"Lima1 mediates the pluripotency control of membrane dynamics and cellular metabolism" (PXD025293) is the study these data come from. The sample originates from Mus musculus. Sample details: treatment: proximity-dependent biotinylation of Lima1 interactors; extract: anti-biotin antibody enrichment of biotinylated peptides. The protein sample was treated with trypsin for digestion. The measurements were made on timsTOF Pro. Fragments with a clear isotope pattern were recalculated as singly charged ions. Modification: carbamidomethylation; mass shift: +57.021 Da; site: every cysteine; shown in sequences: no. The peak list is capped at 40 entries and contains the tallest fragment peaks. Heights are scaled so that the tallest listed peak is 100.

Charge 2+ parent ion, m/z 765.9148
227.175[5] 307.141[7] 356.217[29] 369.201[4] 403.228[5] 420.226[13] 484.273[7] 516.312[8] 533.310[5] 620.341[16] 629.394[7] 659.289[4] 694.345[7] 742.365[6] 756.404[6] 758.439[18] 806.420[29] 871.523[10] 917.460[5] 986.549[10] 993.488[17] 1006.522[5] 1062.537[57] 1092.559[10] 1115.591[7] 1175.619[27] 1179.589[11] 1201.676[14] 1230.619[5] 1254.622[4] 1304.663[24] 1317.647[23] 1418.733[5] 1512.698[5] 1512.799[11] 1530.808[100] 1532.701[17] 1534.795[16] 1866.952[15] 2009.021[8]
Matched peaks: 307.141: y2 +CK, 420.226: y3 +L, 533.310: y4 +I, 620.341: y5 +S, 806.420: y6 +W, 1062.537: y9 +GAQ, 1175.619: y10 +I, 1304.663: y11 +E, 227.175: b2 +IL, 356.217: b3 +E, 917.460: y7-NH3
Candidate: ILEIGAQWSILCK
Est. probability: 90%
Modified residues: only the fixed ones
Theoretical neutral mass: 1529.8276 Da
Precursor error: -8.2 ppm
Bond coverage: 8 of 12
Source protein: 26S proteasome non-ATPase regulatory subunit 8 (Psmd8, Q9CX56)
Position in protein: 150-162
Species: Mus musculus
Neutral mass: 1529.815 Da